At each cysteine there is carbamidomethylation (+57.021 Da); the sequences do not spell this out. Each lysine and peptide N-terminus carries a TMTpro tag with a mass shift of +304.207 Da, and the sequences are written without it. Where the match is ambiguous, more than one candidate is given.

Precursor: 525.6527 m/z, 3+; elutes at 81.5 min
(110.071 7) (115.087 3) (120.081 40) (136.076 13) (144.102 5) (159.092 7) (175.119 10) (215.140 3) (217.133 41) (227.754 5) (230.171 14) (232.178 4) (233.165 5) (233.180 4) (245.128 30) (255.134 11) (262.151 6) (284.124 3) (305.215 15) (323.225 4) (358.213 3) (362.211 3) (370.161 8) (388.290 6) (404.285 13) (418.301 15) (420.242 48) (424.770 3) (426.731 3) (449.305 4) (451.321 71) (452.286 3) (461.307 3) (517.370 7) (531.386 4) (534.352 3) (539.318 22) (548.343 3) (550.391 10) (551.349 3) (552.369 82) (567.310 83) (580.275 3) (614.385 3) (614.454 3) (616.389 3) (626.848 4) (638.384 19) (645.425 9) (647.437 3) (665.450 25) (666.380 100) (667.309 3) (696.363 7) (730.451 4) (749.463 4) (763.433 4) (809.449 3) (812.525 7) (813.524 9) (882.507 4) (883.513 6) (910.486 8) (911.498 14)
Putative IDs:
* DFVPFITK 99%
PTMs: only the fixed ones | Matched intensity: 69% | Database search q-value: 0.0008 | From protein: Tuberin (TSC2, P49815) | Taxon: Homo sapiens
Fragment matches:
y1 +K	451.32
y2 +T	552.37
y3 +I	665.45
y4 +F	812.53
b1 +D	420.24
b2 +F	567.31
b3 +V	666.38
b4 +P	763.43
y3-H2O	647.44
a2	539.32
a3	638.38
int(IT)	215.14
int(PF-CO)	217.13
int(PF)	245.13
int(PFI)	358.21
int(FIT)	362.21
immonium F	120.08
intact tag	305.22

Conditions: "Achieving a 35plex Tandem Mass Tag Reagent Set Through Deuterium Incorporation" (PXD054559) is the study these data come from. Sample organism: Homo sapiens. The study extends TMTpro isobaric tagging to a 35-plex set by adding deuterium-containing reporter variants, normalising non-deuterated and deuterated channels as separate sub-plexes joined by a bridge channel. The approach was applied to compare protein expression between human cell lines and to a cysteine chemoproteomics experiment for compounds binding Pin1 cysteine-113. Sample conditions: material: cells. The digestion used trypsin. Fragment ions were generated by HCD.